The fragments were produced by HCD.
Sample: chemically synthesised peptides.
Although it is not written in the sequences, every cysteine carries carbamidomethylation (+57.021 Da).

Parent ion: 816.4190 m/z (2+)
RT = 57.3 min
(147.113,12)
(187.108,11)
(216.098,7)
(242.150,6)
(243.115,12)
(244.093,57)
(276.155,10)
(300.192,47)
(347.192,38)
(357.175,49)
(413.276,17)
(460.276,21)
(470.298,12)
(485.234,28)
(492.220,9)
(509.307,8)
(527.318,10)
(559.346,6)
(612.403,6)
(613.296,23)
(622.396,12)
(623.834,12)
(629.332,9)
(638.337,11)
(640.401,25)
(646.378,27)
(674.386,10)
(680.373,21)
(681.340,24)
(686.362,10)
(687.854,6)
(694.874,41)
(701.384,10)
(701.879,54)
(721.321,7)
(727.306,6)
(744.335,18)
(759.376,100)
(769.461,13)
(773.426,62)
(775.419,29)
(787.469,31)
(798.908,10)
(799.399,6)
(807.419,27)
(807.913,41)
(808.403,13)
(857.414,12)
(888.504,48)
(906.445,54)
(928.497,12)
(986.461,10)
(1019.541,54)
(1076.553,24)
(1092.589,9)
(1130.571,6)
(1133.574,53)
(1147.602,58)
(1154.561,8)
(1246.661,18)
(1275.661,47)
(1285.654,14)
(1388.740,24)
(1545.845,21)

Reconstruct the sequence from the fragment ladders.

The precursor's neutral mass is 1630.823 Da, given m/z 816.4190 and charge 2+.

The y series goes from the C-terminus, and its starting value is water plus a proton (19.018):
y1 147.113: +128.095 = K
y2 276.155: +129.042 = E
y3 347.192: +71.037 = A
y4 460.276: +113.084 = L/I
y5 559.346: +99.070 = V
y6 646.378: +87.032 = S
y7 775.419: +129.041 = E
y8 888.504: +113.085 = L/I
y9 1019.541: +131.037 = M
y10 1147.602: +128.061 = Q
y11 1275.661: +128.059 = Q
y12 1388.740: +113.079 = L/I
Subtract the last y ion from the whole peptide (MH+): 243.09 = tentatively D + Q, or E + N, or G + W, order unknown

b series | from N-terminus | start H+ (1.007):
b2 244.093: +243.086 = tentatively D + Q, or E + N, or G + W, order unknown
b3 357.175: +113.082 = L/I
b4 485.234: +128.059 = Q
b5 613.296: +128.062 = Q
b6 744.335: +131.039 = M
b7 857.414: +113.079 = L/I
b8 986.461: +129.047 = E
b? 1285.654: +299.193 = a gap of unknown composition
Final b -> MH+ less water: 328.17 = a gap of unknown composition

Putting the steps together: [gap 243.086]LQQMLESVLAEK. This is not a full sequence. I and L are not distinguished.

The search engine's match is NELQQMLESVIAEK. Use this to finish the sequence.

Gap 243.086 -> NE (243.086)
Total: 1630.824 Da calculated, 1630.823 Da from the precursor.

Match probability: 99%
Ions assigned: y10 = 1147.602, b2 = 244.093, y9 = 1019.541, b3 = 357.175, y8 = 888.504, y11 = 1275.661, int SVI = 300.192, precursor-NH3(2+) = 807.913, y12(2+) = 694.874, y3 = 347.192, y7 = 775.419, b4 = 485.234, y6 = 646.378, precursor-H2O(2+) = 807.419, y12 = 1388.740, b5 = 613.296, y4 = 460.276, b6 = 744.335, b11 = 1285.654, y1 = 147.113, b7 = 857.414, y11(2+) = 638.337, int SV = 187.108, y2 = 276.155, y12-NH3(2+) = 686.362, b8 = 986.461, y11-H2O(2+) = 629.332, b10-H2O = 1154.561, a2 = 216.098, y10-NH3 = 1130.571, y5 = 559.346, int LQ = 242.150, b6-NH3 = 727.306